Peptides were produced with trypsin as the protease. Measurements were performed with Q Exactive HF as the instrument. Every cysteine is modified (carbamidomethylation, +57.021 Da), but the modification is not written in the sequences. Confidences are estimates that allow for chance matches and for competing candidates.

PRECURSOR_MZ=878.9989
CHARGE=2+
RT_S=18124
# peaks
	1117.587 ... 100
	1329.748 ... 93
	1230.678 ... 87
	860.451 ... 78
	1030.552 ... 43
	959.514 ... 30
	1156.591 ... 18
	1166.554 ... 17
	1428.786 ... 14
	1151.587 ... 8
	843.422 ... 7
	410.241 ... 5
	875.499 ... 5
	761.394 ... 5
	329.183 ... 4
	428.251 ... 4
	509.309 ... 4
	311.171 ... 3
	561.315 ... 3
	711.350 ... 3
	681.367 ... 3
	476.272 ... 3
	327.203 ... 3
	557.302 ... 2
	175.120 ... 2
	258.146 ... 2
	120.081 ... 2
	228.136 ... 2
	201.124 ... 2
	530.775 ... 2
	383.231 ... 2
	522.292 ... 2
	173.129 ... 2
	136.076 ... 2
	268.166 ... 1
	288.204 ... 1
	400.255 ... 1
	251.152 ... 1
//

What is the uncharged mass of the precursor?
That works out to 1755.983 Da: (m/z − 1.00728) × 2.

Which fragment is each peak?
a2	173.129
y1	175.120
b2	201.124
int. VGA	228.136
b3	258.146
int. AVP	268.166
y2	288.204
b4-H2O	311.171
int. VGAV	327.203
b4	329.183
a5	400.255
b5-H2O	410.241
b5	428.251
b6-H2O	509.309
y4	561.315
y7-NH3	843.422
y7	860.451
y8	959.514
y9	1030.552
y10	1117.587
y11	1230.678
y12	1329.748

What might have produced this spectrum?
1) TVGAVVLSAVPAMLCLR	0.99

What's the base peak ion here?
The ion at m/z 1117.587 is y10, corresponding to the last 10 residues (SAVPAMLCLR), charge 1+.

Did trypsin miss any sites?
No missed cleavages.